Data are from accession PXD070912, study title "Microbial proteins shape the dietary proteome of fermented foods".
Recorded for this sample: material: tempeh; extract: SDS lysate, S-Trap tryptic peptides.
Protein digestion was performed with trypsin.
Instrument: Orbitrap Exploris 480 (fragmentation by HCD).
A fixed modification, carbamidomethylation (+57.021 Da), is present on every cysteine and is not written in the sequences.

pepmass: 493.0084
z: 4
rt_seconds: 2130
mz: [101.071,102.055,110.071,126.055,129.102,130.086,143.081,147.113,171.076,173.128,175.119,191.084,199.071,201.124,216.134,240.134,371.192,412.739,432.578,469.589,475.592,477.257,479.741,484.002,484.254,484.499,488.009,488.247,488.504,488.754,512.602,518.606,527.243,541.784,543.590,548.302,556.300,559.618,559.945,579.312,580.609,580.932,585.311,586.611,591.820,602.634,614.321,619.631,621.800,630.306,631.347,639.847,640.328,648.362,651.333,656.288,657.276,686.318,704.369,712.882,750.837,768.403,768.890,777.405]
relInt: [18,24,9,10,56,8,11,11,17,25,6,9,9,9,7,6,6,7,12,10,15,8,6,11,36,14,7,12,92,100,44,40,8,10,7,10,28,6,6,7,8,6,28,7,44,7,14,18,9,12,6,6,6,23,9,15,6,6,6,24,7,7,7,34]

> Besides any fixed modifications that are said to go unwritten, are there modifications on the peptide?
None.

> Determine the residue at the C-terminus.
Lysine [K].

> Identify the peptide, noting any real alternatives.
* QSSLEEISKHRAEAQQK, probability 99%

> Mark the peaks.
y1 at 147.113, y8(2+) at 484.254, y9(2+) at 548.302, y10(2+) at 591.820, y11(2+) at 648.362, y11(3+) at 432.578, y12(2+) at 712.882, y12(3+) at 475.592, y13(2+) at 777.405, y13(3+) at 518.606, y14(3+) at 556.300, y15(3+) at 585.311, y16(3+) at 614.321, y1-H2O at 129.102, y1-NH3 at 130.086, y11-NH3(2+) at 639.847, y12-NH3(2+) at 704.369, y13-H2O(2+) at 768.403, y13-NH3(2+) at 768.890, b2-NH3 at 199.071, b5-H2O at 527.243, b6-H2O at 656.288, b6-NH3 at 657.276, a1 at 101.071, prec-H2O(4+) at 488.504, prec-NH3(4+) at 488.754, int. SL-CO at 173.128, int. SL at 201.124, int. SK at 216.134, Imm-E at 102.055, Imm-H at 110.071

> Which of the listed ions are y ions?
y1, y8, y9, y10, y11, y12, y13, y14, y15 and y16.

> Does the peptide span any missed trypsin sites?
2: after K9 and R11.

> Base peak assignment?
That peak, m/z 488.754, is prec-NH3(4+): the whole peptide after loss of ammonia.

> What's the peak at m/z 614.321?
Peak at m/z 614.321, assigned y16(3+): the last 16 residues (SSLEEISKHRAEAQQK), charge 3+.